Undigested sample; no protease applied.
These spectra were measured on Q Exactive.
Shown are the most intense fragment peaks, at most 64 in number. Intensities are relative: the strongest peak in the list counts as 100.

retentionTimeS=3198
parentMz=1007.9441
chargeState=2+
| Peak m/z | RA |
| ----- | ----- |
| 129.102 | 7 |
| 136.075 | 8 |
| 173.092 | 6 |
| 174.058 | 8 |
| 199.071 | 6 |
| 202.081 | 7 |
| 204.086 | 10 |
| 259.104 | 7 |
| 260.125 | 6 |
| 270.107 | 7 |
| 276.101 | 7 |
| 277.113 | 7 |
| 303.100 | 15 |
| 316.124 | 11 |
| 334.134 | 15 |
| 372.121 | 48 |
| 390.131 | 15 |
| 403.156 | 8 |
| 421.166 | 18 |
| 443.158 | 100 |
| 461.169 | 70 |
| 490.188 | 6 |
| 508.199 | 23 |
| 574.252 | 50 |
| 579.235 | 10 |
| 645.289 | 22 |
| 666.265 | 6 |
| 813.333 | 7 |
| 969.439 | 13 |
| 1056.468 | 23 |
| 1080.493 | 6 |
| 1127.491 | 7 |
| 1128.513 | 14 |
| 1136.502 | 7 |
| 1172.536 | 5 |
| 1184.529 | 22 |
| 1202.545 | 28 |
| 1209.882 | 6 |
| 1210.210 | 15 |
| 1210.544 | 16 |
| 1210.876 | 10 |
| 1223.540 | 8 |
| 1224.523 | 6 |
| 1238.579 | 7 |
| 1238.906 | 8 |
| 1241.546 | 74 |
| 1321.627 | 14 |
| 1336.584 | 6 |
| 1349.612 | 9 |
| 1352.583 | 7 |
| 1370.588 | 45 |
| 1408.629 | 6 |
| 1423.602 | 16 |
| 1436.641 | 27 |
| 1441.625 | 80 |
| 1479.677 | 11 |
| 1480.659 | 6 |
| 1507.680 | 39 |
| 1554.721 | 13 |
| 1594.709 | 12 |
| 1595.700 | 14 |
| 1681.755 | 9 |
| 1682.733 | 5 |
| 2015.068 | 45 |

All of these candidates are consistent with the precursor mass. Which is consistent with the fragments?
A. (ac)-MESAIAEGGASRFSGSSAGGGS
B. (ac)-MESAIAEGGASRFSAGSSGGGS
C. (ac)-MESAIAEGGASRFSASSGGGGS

C fits best. How many b and y ions does each candidate match? 21 for A, 23 for B and 26 for C.

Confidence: 99%
Labelled peaks:
  174.06 b1
  202.08 y3-H2O
  259.10 y4-H2O
  277.11 y4
  303.10 b2
  316.12 y5-H2O
  334.13 y5
  372.12 b3-H2O
  390.13 b3
  403.16 y6-H2O
  421.17 y6
  443.16 b4-H2O
  461.17 b4
  490.19 y7-H2O
  508.20 y7
  574.25 b5
  579.24 y8
  645.29 b6
  666.27 y9
  813.33 y10
  969.44 y11
  1056.47 y12
  1184.53 y14
  1202.55 b12
  1223.54 y15-H2O
  1224.52 y15-NH3
  1241.55 y15
  1349.61 b13
  1352.58 y16-H2O
  1370.59 y16
  1436.64 b14
  1441.63 y17
  1479.68 a15
  1507.68 b15
  1554.72 y18
  1594.71 b16
  1595.70 b16 iso1
  1681.76 b17